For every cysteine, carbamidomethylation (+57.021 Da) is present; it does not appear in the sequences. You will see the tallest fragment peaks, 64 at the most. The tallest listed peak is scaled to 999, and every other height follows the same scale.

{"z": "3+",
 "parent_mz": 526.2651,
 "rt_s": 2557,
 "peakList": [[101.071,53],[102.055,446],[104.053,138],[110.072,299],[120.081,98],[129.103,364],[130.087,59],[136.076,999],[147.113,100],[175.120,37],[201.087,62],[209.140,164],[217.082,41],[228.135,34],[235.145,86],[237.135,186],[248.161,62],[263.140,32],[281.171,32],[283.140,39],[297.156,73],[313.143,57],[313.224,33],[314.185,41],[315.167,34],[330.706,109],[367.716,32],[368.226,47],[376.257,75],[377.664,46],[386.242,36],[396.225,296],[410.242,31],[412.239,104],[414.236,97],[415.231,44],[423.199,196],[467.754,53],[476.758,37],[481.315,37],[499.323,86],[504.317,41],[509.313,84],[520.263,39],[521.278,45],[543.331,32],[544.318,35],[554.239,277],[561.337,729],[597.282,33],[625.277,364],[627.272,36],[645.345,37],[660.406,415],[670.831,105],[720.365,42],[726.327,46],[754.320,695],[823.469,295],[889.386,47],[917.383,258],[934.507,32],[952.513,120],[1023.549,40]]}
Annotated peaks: 147.11 (y1) | 248.16 (y2) | 376.26 (y3) | 504.32 (y4) | 561.34 (y5) | 281.17 (y5^2+) | 660.41 (y6) | 330.71 (y6^2+) | 823.47 (y7) | 412.24 (y7^2+) | 952.51 (y8) | 476.76 (y8^2+) | 1023.55 (y9) | 670.83 (y12^2+) | 720.37 (y13^2+) | 237.14 (b2) | 423.20 (b4) | 554.24 (b5) | 625.28 (b6) | 313.14 (b6^2+) | 754.32 (b7) | 377.66 (b7^2+) | 917.38 (b8) | 129.10 (y1-18) | 130.09 (y1-17) | 543.33 (y5-18) | 934.51 (y8-18) | 467.75 (y8-18^2+) | 209.14 (a2) | 597.28 (a6) | 726.33 (a7) | 889.39 (a8) | 520.26 (precursor-18^3+) | 201.09 (internal AE) | 235.15 (internal YV-28) | 263.14 (internal YV) | 314.19 (internal GQK) | 415.23 (internal GQKT) | 101.07 (imm. Q) | 102.06 (imm. E) | 104.05 (imm. M) | 110.07 (imm. H) | 136.08 (imm. Y)
Assignment: HVADMAEYVGQKTK, probability 99%
Elemental formula: C68H109N19O22S | Explained intensity: 85% | Backbone bonds with an ion: 12 of 13 | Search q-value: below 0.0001 | Neutral mass: 1575.773 Da

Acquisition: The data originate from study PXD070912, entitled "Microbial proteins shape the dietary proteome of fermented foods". Experimental condition: material: tempeh; extract: SDS lysate, S-Trap tryptic peptides. The peptides result from digestion with trypsin. Which instrument and fragmentation? Orbitrap Exploris 480 and HCD.